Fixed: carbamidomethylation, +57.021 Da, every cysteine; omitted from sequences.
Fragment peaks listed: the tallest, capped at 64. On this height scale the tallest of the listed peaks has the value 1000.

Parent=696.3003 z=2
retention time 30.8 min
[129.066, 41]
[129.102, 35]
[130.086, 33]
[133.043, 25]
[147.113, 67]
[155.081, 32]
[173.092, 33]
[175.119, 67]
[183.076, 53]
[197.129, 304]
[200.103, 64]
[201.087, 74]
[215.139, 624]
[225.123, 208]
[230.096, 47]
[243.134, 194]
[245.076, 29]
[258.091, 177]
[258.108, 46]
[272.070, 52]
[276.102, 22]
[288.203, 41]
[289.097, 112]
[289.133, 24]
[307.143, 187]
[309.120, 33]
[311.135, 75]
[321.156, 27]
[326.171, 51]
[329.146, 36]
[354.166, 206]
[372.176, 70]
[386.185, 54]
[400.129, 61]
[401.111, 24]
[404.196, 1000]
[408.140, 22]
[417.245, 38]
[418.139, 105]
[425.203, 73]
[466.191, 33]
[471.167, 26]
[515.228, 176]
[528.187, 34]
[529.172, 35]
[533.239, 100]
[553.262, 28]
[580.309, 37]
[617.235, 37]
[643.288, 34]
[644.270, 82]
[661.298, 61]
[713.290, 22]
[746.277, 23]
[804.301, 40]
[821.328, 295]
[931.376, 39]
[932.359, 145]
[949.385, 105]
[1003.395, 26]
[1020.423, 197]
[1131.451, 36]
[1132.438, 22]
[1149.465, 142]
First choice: Q[Deamidated]LEAQCQEPCK, confident
PTMs: deamidation on Q1; Molecular formula: C55H90N16O22S2; Monoisotopic mass: 1390.5857 Da; Error: +0.2 ppm; Intensity explained: 84%; From protein: Fibrinogen gamma chain (FGG, P02679); Organism: Homo sapiens; Stretches of unproven order: Q1-L2
Fragment annotation:
y1-H2O 129.102
y1-NH3 130.086
imm(C(cam)) 133.043
y1 147.113
int. EA-CO 173.092
int. EA-H2O 183.076
int. AQ 200.103
int. EA 201.087
a2 215.139
b2-H2O 225.123
int. PC-CO 230.096
b2 243.134
int. PC 258.091
int. QE 258.108
int. QC 289.097
y2-H2O 289.133
y2 307.143
int. EAQ-H2O 311.135
int. EAQ 329.146
b3-H2O 354.166
b3 372.176
y3-H2O 386.185
int. CQE-H2O 400.129
y3 404.196
int. CQE 418.139
b4-H2O 425.203
y7-H2O²⁺ 466.191
y4-H2O 515.228
y4 533.239
b5-H2O 553.262
y5-H2O 643.288
y5-NH3 644.270
y5 661.298
b6-H2O 713.290
y6-NH3 804.301
y6 821.328
y7-H2O 931.376
y7-NH3 932.359
y7 949.385
y8-NH3 1003.395
y8 1020.423
y9-H2O 1131.451
y9-NH3 1132.438
y9 1149.465

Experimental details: The sample comes from Homo sapiens. Experimental condition: clinical group: histologically normal; time: fetal; material: placenta; extract: basic reversed-phase peptide fractionation; method: basic reversed-phase fractionation, LTQ Orbitrap Elite; fraction: 19. The data were collected using HCD fragmentation.